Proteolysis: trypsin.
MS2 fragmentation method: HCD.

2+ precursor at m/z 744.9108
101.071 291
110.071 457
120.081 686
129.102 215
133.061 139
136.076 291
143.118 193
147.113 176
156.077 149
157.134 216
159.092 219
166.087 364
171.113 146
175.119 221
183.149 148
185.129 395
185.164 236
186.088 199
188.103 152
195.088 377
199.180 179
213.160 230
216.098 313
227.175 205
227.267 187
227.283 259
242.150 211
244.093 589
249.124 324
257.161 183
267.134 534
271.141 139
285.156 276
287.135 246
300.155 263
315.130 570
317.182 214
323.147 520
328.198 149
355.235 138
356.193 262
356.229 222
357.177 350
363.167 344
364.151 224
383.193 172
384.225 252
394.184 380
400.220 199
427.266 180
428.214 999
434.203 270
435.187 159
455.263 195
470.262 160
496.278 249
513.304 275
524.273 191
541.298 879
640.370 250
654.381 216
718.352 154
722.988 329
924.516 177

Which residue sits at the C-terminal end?
F (phenylalanine).

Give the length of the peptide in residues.
Residues: 15.

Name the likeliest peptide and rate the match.
IADQLIVGGGIANTF
Confidence: 99%

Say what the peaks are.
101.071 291 immonium Q
110.071 457 n/a
120.081 686 immonium F
129.102 215 n/a
133.061 139 n/a
136.076 291 n/a
143.118 193 n/a
147.113 176 n/a
156.077 149 n/a
157.134 216 a2
159.092 219 n/a
166.087 364 y1
171.113 146 n/a
175.119 221 n/a
183.149 148 n/a
185.129 395 b2
185.164 236 n/a
186.088 199 n/a
188.103 152 n/a
195.088 377 n/a
199.180 179 n/a
213.160 230 n/a
216.098 313 n/a
227.175 205 n/a
227.267 187 n/a
227.283 259 n/a
242.150 211 int(GIA)
244.093 589 n/a
249.124 324 y2-H2O
257.161 183 n/a
267.134 534 y2
271.141 139 int(VGGG)
285.156 276 int(GGGI)
287.135 246 int(ANT)
300.155 263 b3
315.130 570 int(ADQ)
317.182 214 n/a
323.147 520 n/a
328.198 149 n/a
355.235 138 int(QLI)
356.193 262 int(GIAN)
356.229 222 n/a
357.177 350 int(DQL)
363.167 344 y3-H2O
364.151 224 y3-NH3
383.193 172 n/a
384.225 252 n/a
394.184 380 n/a
400.220 199 a4
427.266 180 n/a
428.214 999 b4
434.203 270 y4-H2O
435.187 159 y4-NH3
455.263 195 n/a
470.262 160 int(DQLI)
496.278 249 n/a
513.304 275 a5
524.273 191 b5-NH3
541.298 879 b5
640.370 250 n/a
654.381 216 b6
718.352 154 y8-H2O
722.988 329 n/a
924.516 177 b10

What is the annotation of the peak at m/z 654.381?
The ion b6 accounts for m/z 654.381: the first 6 residues (IADQLI), charge 1+.

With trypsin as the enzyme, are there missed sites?
None were missed.

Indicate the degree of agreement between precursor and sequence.
Expected m/z 744.9065; deviation +5.8 ppm.

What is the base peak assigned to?
m/z: 428.214 | Ion: b4 | Description: the first 4 residues (IADQ), charge 1+